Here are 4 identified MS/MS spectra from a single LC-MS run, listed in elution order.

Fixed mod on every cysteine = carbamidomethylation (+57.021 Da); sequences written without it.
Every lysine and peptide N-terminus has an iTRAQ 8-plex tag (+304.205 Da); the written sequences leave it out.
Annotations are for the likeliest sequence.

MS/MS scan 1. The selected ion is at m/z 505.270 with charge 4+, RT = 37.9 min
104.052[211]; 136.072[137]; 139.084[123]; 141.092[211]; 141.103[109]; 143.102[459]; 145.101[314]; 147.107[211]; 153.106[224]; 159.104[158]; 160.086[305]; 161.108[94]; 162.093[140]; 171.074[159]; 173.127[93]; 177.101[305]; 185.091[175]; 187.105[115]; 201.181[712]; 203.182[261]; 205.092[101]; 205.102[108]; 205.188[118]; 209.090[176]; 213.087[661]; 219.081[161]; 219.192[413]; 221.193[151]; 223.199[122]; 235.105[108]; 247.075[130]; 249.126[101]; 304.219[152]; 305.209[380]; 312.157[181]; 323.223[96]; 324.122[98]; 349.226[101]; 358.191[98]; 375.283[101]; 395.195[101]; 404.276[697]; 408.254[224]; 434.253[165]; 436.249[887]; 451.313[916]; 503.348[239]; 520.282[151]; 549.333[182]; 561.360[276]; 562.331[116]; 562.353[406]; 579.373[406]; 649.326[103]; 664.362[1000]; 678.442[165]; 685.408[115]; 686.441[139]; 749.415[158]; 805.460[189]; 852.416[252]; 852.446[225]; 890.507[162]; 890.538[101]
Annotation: y1 +K at 451.31, y2 +Q at 579.37, y3 +V at 678.44, y5 +PD at 890.51, b1 +M at 436.25, b2 +I at 549.33, b3 +D at 664.36, b5 +MG at 852.42, y2-H2O at 561.36, y2-NH3 at 562.35, a1 at 408.25, imm M at 104.05, cleaved tag at 305.21
Matches:
  MIDMGFEPDVQK: 0.99
PTMs: only the fixed ones
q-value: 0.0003
Organism: Mus musculus
Stretches of unproven order: M4-G5, F6-E7, P8-D9

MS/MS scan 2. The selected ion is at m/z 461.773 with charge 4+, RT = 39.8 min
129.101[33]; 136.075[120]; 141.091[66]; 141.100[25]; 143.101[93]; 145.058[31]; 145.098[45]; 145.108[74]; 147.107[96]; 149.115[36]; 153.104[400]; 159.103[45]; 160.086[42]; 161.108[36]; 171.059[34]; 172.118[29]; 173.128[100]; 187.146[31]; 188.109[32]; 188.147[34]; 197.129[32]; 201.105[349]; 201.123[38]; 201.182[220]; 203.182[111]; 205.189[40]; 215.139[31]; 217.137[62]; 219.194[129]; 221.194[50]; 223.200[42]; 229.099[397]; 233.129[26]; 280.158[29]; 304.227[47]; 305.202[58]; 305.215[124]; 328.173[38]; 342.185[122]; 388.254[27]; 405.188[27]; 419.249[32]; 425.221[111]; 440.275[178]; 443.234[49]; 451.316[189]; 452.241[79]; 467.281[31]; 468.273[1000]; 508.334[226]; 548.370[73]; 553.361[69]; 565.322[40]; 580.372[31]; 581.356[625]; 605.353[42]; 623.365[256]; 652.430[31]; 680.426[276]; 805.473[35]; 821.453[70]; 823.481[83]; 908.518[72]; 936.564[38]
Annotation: y1 +K at 451.32, y2 +G at 508.33, y3 +D at 623.37, y5 +TV at 823.48, y6 +I at 936.56, b1 +Y at 468.27, b2 +I at 581.36, b3 +V at 680.43, b5 +PM at 908.52, y3-H2O at 605.35, y5-H2O at 805.47, a1 at 440.28, a2 at 553.36, a3 at 652.43, TV-CO internal at 173.13, VP internal at 197.13, PM-CO internal at 201.11, TV internal at 201.12, IT internal at 215.14, PM internal at 229.10, PMI internal at 342.19, PMIT internal at 443.23, imm Y at 136.08
Matches:
  YIVPMITVDGK: 0.99
PTMs: only the fixed ones
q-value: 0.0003
Organism: Mus musculus
Stretches of unproven order: P4-M5, T7-V8

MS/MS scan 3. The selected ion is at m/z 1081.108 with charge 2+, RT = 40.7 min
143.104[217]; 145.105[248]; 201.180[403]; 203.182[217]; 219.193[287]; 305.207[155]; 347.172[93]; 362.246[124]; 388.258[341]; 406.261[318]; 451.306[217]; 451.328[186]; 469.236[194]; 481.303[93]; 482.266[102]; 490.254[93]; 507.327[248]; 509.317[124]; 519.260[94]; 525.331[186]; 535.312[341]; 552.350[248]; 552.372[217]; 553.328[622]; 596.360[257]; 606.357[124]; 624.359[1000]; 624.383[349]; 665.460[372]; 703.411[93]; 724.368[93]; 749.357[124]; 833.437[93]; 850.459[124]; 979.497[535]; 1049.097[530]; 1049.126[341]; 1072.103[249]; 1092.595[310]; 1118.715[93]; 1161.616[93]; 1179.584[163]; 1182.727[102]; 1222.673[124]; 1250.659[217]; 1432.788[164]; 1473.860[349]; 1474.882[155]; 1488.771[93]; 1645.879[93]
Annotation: y2 +TK at 552.37, y3 +L at 665.46, y7++ at 535.31, y8 +I at 1182.73, b1 +T at 406.26, b2 +F at 553.33, b3 +A at 624.36, b5 +PE at 850.46, b6 +E at 979.50, b7 +I at 1092.60, b9 +SA at 1250.66, y8-CH4SO at 1118.72, b3-H2O at 606.36, b4-H2O at 703.41, b8-H2O at 1161.62, a2 at 525.33, a3 at 596.36, precursor-H2O++ at 1072.10
Matches:
  TFAPEEISAM(ox)VLTK: 0.99
PTMs: oxidation on M10
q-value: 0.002
Organism: Mus musculus
Stretches of unproven order: P4-E5, S8-A9, M10-V11, T13-K14

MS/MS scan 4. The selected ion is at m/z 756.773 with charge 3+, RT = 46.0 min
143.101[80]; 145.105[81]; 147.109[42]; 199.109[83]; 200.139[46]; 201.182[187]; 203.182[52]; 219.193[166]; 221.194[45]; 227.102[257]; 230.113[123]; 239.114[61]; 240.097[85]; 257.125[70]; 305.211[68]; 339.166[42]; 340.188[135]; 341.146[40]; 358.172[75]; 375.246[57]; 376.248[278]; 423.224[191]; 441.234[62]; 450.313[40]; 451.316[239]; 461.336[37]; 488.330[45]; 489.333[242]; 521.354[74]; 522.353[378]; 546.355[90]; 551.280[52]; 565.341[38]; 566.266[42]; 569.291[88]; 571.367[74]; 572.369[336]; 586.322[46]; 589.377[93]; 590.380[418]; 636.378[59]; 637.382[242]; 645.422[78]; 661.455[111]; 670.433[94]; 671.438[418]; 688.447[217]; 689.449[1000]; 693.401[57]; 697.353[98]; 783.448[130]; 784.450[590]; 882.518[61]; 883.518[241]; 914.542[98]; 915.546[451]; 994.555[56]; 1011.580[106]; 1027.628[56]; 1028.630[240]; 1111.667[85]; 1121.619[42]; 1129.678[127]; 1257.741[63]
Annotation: y1 +K at 451.32, y2 +A at 522.35, y3 +D at 637.38, y4 +F at 784.45, y5 +V at 883.52, y6 +Q at 1011.58, b1 +A at 376.25, b2 +L at 489.33, b3 +T at 590.38, b4 +V at 689.45, b6 +PE at 915.55, b7 +L at 1028.63, b8 +T at 1129.68, b9 +Q at 1257.74, y6-NH3 at 994.56, y7-H2O at 1121.62, b3-H2O at 572.37, b4-H2O at 671.44, b8-H2O at 1111.67, a2 at 461.34, a4 at 661.46, PE-CO internal at 199.11, PE internal at 227.10, TQ internal at 230.11, QQ internal at 257.13, PEL internal at 340.19, TQQ internal at 358.17, PELT internal at 441.23, PELTQ internal at 569.29, PELTQQ internal at 697.35, cleaved tag at 305.21
Matches:
  ALTVPELTQQVFDAK: 0.99
PTMs: only the fixed ones
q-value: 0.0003
Organism: Mus musculus
Stretches of unproven order: P5-E6

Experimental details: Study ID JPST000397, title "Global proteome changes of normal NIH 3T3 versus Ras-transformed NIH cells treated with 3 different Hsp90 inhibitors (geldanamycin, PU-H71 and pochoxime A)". The sample comes from Mus musculus. Sample details: material: cultured fibroblast cells; time: 24 h treatment; medium: DMEM with 10% fetal bovine serum; mixed in run: normal NIH-3T3 and Ras-transformed NIH-3T3 cells treated with vehicle (DMSO), geldanamycin, PU-H71 or pochoxime A. Digestion was done with trypsin. Tandem mass spectra were obtained on TripleTOF 5600.